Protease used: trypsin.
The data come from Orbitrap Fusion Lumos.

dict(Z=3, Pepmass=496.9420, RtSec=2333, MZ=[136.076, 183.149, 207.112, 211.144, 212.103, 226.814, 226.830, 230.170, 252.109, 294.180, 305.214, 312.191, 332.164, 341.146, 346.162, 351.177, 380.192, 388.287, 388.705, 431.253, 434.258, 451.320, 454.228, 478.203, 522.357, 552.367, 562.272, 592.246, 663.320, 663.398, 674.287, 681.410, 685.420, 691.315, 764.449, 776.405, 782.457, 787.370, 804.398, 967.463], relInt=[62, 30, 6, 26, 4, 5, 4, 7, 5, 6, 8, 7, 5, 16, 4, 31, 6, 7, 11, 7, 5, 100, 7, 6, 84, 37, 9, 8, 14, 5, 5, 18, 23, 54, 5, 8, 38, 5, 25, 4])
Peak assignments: 136.076 Imm-Y, 212.103 internal PN, 252.109 internal NH, 305.214 intact tag, 341.146 internal PNE, 346.162 b6^2, 351.177 b3, 451.320 y1, 454.228 internal PNEL, 478.203 internal HPNE, 522.357 y2, 562.272 b5, 663.320 a6, 674.287 b6-NH3, 685.420 y3, 691.315 b6, 776.405 a7, 787.370 b7-NH3, 804.398 b7, 967.463 b8
Top hit: VNHPNELYAK[+304.2071], 99%
Mass error: -1.0 ppm; Backbone bonds with an ion: 6 of 9; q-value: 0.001; Stretches of unproven order: V1-H3, P4-N5